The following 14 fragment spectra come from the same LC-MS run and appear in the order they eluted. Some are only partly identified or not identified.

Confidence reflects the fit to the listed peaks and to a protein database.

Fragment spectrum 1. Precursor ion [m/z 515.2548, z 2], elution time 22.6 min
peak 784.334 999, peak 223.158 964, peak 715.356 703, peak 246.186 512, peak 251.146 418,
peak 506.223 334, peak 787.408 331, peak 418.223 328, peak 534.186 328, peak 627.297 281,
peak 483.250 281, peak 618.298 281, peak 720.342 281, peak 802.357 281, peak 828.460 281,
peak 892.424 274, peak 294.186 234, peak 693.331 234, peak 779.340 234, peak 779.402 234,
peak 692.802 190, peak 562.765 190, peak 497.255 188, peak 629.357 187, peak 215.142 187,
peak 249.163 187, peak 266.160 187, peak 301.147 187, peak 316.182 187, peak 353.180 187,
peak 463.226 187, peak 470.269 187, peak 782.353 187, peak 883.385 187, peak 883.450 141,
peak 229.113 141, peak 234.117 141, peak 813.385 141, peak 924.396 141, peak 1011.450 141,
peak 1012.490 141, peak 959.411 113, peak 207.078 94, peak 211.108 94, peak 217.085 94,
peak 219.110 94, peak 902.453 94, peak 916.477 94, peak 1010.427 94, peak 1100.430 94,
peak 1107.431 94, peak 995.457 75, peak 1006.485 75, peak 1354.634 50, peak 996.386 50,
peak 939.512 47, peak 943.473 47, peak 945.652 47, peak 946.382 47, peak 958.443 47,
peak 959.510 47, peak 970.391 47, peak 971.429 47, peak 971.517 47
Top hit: HIM(ox)VDGDVK (confidence 0.95)
Labelled peaks:
223.158 a2
246.186 y2
251.146 b2
418.223 y4
483.250 parent-CH4SO^2
497.255 b4
715.356 y7-CH4SO
784.334 b7
883.385 b8
892.424 y8

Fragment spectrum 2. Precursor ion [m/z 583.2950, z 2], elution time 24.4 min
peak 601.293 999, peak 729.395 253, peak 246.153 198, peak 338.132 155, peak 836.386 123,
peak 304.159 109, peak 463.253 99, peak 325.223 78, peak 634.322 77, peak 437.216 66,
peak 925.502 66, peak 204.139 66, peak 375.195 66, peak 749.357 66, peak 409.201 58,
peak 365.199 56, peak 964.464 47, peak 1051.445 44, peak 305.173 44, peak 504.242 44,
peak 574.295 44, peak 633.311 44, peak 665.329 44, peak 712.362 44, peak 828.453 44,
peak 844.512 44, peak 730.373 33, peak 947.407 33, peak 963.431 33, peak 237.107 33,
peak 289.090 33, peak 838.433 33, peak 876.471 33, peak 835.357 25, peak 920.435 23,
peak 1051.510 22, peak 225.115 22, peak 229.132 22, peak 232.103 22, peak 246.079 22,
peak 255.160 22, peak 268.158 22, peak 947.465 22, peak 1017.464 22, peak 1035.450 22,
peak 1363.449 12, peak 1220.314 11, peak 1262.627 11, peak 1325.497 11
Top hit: (pyro)-QEPVKPEEAR (confidence 0.99)
Labelled peaks:
229.132 y2-NH3
246.153 y2
325.223 internal-PVK
338.132 b3
365.199 y6^2
375.195 y3
463.253 y8^2
504.242 y4
574.295 parent-H2O^2
601.293 y5
712.362 y6-NH3
729.395 y6
828.453 y7
920.435 b8
925.502 y8

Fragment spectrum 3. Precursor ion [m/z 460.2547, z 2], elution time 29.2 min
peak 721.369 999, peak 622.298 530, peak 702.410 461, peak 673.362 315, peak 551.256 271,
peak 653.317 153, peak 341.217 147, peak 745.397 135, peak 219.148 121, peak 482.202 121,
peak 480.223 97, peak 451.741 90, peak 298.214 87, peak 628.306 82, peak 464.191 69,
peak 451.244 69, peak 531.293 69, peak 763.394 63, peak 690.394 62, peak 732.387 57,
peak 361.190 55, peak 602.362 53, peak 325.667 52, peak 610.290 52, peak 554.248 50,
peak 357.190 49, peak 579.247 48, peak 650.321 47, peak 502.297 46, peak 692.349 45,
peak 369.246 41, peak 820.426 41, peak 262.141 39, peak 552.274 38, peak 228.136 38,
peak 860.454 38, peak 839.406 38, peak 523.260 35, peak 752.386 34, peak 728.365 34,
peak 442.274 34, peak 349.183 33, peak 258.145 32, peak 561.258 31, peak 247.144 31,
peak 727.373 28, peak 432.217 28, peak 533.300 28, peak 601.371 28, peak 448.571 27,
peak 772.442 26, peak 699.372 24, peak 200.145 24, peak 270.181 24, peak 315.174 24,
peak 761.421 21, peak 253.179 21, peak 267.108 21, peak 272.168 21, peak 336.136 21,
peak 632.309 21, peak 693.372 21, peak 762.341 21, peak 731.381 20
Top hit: VVVAAMSSR (confidence 0.99)
Labelled peaks:
270.181 internal-VVA
298.214 b3
341.217 internal-VVAA
349.183 y3
361.190 y7^2
369.246 b4
451.244 parent-H2O^2
451.741 parent-NH3^2
480.223 y4
551.256 y5
622.298 y6
721.369 y7
727.373 b8-H2O
745.397 b8
820.426 y8

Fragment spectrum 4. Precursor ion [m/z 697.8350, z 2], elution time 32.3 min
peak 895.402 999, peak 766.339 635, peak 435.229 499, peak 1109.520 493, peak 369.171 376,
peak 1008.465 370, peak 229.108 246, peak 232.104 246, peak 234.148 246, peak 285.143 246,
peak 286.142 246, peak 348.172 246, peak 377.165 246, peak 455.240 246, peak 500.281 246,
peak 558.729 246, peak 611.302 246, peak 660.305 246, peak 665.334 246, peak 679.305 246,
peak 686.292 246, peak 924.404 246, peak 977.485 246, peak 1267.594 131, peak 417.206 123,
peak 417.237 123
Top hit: GDLTIETTESNSK (confidence 0.90)
Labelled peaks:
234.148 y2
286.142 b3
369.171 b4-H2O
417.206 y4-H2O
500.281 b5
611.302 b6-H2O
895.402 y8
1008.465 y9
1109.520 y10

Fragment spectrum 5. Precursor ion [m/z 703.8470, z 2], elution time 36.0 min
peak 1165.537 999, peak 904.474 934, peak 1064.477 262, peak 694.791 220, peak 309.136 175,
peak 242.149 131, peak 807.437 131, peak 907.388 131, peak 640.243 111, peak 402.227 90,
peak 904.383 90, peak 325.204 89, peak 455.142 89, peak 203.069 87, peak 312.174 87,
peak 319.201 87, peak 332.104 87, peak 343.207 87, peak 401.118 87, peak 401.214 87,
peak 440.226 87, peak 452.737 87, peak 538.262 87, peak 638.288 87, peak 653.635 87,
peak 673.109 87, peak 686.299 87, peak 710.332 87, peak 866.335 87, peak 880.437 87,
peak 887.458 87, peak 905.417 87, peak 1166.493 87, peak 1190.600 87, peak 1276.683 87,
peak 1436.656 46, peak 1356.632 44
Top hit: IQTC(cam)PGYANNLR (confidence 0.90)
Labelled peaks:
242.149 b2
452.737 y8^2
638.288 y11-H2O^2
904.474 y8
1064.477 y9
1165.537 y10

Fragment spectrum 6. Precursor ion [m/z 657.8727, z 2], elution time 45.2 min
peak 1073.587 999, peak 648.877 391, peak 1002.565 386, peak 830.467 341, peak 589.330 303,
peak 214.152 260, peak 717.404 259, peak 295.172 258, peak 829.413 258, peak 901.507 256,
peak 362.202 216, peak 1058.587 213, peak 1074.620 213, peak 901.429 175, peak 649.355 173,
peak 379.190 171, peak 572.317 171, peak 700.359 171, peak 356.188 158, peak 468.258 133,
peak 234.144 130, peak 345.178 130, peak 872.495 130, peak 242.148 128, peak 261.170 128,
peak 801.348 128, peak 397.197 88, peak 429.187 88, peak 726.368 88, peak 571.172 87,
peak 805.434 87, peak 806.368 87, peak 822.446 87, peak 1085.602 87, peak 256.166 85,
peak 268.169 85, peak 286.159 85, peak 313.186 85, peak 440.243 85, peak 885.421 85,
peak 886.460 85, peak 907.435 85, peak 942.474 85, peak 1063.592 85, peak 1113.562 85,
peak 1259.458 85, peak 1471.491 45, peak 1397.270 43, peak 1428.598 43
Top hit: QIATALQNLQSK (confidence 0.99)
Labelled peaks:
214.152 a2
234.144 y2
242.148 b2
295.172 b3-H2O
313.186 b3
345.178 y3-NH3
362.202 y3
589.330 y5
649.355 parent-NH3^2
700.359 y6-NH3
822.446 b8-H2O
830.467 y7
901.507 y8
1002.565 y9
1063.592 b10-H2O
1073.587 y10

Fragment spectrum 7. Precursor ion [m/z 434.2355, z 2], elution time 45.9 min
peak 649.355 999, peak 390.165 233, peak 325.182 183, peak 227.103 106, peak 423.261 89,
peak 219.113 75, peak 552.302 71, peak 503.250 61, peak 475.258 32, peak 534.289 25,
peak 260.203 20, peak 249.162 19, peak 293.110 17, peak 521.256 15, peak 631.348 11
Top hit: AFPEYIK (confidence 0.98)
Labelled peaks:
219.113 b2
227.103 internal-PE
325.182 y5^2
390.165 internal-PEY
423.261 y3
503.250 internal-PEYI
534.289 y4-H2O
552.302 y4
631.348 y5-H2O
649.355 y5

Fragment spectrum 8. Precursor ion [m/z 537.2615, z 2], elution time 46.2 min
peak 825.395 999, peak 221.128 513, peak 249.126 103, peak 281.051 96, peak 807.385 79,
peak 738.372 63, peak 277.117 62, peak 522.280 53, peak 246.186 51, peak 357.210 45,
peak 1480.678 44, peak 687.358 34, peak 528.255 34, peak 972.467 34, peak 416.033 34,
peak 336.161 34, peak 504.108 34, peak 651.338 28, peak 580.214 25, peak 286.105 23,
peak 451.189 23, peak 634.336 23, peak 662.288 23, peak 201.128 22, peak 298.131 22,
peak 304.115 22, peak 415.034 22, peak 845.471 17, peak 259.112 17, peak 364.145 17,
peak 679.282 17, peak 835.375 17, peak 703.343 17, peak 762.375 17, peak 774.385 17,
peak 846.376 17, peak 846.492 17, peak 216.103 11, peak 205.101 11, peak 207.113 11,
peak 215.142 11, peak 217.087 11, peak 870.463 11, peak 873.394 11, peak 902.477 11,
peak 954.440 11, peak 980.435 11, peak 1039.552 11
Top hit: TFSSEFEVK (confidence 0.98)
Labelled peaks:
221.128 a2
246.186 y2
249.126 b2
286.105 internal-SSE-H2O
304.115 internal-SSE
336.161 b3
357.210 y3-H2O
528.255 parent-H2O^2
651.338 y5
738.372 y6
807.385 y7-H2O
825.395 y7
954.440 y8-H2O
972.467 y8

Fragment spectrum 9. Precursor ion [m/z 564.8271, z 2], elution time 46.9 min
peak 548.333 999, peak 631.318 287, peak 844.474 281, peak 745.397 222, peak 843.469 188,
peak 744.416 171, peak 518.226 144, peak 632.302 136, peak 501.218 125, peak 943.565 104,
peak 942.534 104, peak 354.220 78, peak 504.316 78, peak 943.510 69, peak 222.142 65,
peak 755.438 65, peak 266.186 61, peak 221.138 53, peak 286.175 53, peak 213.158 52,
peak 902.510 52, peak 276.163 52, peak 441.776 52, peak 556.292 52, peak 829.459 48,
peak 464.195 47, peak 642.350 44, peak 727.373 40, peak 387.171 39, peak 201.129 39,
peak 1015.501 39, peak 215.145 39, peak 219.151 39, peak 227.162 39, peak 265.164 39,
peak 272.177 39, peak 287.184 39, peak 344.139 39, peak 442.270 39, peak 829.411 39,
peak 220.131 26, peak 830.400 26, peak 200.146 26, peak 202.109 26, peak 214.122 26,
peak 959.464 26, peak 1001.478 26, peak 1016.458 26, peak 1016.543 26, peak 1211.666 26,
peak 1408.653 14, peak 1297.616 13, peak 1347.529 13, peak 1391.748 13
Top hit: SVVVLLNNDR (confidence 0.90)
Labelled peaks:
286.175 b3
518.226 y4
631.318 y5
727.373 y6-NH3
843.469 y7
942.534 y8

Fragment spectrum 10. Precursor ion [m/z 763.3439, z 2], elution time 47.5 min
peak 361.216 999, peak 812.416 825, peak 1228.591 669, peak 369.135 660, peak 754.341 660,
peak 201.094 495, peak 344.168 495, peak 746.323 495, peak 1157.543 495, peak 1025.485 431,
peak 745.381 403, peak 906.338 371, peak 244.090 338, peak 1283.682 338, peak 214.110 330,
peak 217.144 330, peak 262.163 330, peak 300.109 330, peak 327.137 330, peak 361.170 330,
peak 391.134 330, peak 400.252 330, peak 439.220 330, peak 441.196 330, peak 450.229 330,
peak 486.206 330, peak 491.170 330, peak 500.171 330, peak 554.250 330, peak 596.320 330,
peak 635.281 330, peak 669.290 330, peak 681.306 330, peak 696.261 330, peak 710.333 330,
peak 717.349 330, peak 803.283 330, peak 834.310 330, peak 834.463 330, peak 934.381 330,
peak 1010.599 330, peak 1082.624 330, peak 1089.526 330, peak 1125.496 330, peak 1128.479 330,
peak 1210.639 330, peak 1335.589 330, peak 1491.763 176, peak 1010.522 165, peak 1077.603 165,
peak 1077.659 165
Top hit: C(cam)HAMVDPELYYK (confidence 0.90)
Labelled peaks:
369.135 b3
441.196 internal-VDPE
500.171 b4
696.261 b6-H2O
754.341 parent-H2O^2
812.416 y6
1157.543 y9
1228.591 y10

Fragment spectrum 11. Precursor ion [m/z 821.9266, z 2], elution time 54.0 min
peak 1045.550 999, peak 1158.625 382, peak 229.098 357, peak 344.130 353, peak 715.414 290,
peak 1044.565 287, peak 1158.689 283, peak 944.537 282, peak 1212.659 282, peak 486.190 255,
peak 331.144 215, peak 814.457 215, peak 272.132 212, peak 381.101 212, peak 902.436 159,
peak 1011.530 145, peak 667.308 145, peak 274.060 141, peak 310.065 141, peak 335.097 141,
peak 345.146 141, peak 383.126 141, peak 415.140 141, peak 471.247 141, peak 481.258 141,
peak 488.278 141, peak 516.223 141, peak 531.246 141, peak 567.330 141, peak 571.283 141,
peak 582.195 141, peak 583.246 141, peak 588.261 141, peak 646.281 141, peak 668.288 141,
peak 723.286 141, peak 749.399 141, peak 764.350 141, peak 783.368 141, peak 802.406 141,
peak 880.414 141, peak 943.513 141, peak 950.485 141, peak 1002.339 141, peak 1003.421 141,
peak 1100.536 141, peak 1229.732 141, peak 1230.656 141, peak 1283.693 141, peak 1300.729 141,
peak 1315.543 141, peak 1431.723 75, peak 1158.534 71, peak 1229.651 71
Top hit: NNDAALTEVNLNNIK (confidence 0.90)
Labelled peaks:
471.247 y4-NH3
486.190 b5
488.278 y4
943.513 y8
1044.565 y9

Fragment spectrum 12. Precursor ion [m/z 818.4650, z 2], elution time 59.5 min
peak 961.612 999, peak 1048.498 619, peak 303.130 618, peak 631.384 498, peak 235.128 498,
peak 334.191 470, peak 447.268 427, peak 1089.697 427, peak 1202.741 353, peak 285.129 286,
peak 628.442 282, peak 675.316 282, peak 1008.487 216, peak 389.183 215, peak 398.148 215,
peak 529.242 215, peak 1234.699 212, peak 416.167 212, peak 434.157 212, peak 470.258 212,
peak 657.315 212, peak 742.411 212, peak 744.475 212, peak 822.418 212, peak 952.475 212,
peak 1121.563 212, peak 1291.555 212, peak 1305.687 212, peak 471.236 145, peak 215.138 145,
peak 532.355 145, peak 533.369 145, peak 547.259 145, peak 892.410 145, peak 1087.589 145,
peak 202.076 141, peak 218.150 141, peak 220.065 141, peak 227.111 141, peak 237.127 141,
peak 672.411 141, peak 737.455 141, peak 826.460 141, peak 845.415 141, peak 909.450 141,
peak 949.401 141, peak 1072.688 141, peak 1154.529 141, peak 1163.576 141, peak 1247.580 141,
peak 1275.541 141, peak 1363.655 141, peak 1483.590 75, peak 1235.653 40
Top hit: SNTMLQPHVILAIAK (confidence 0.99)
Labelled peaks:
218.150 y2
303.130 b3
416.167 b4-H2O
447.268 internal-PHVI
529.242 b5-H2O
547.259 b5
628.442 y6
657.315 b6-H2O
675.316 b6
892.410 b8-NH3
961.612 y9
1008.487 b9
1089.697 y10
1121.563 b10
1202.741 y11
1305.687 b12

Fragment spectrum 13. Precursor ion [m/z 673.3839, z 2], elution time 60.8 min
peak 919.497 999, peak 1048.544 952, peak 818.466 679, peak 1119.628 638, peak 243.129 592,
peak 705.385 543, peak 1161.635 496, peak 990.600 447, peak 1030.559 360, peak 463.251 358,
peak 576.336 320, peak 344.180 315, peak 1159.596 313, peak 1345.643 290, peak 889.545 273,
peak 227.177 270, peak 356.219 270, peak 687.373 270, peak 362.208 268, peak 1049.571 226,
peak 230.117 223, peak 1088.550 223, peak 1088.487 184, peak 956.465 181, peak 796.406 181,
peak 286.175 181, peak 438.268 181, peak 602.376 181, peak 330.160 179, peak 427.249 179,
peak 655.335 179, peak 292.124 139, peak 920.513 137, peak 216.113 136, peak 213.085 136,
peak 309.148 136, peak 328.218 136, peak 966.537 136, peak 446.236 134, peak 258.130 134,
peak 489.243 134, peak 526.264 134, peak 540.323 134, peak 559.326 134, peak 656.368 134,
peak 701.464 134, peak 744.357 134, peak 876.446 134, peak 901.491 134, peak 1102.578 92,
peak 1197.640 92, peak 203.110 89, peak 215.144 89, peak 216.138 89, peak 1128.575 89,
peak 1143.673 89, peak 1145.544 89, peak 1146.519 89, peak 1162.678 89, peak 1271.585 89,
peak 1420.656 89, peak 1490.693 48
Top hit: ALLETLELTNTK (confidence 0.99)
Labelled peaks:
344.180 internal-LET
356.219 internal-LLE
362.208 y3
427.249 b4
463.251 y4
576.336 y5
687.373 y6-H2O
705.385 y6
818.466 y7
901.491 y8-H2O
919.497 y8
966.537 b9-H2O
1030.559 y9-H2O
1048.544 y9
1161.635 y10

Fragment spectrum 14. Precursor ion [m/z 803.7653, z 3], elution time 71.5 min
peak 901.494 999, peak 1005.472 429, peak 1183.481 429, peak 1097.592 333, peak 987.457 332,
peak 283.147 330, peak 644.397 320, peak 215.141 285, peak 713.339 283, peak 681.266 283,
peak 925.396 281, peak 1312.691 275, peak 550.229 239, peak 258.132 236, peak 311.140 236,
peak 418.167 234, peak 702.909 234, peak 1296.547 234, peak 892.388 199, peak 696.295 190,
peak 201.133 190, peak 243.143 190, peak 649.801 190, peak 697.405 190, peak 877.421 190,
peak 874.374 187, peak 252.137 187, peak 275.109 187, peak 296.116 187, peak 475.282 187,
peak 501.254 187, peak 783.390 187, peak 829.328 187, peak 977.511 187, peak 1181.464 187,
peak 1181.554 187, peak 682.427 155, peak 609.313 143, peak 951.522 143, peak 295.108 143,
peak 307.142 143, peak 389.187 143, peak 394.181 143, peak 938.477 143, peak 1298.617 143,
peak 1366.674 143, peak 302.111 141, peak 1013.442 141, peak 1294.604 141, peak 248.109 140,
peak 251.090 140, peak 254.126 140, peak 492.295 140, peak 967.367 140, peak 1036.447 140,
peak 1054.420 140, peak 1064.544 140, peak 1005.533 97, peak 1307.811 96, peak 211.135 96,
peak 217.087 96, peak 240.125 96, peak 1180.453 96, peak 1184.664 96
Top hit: TFQYQHSLPPLPVPSLEGSLAK (confidence 0.60); something else (confidence 0.40)
Labelled peaks:
394.181 b6-H2O^2
475.282 y5
702.909 y14^2
874.374 b7-H2O
892.388 b7
901.494 y9
987.457 b8-H2O
1005.472 b8
1097.592 y11
1181.554 b10-H2O
1312.691 b11

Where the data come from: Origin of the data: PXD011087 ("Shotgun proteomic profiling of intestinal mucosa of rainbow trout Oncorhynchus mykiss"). Biological source: Oncorhynchus mykiss. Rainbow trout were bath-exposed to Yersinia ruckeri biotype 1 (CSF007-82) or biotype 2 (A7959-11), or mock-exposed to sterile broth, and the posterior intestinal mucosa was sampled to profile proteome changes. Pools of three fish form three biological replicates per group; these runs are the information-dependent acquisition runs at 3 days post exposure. Posterior intestinal mucosa scraped, pooled from 3 fish, lysed in urea/thiourea/CHAPS buffer, FASP digestion with trypsin/Lys-C, iRT peptides spiked; microflow C18 LC on TripleTOF 5600+, information-dependent acquisition (Top-40) for library, SWATH for quantification. Experimental condition: material: posterior intestinal mucosa; treatment: Yersinia ruckeri biotype 1 (CSF007-82) bath exposure; time: 3 days post exposure; extract: FASP tryptic digest. The protease used was trypsin. Analysis was carried out on TripleTOF 5600.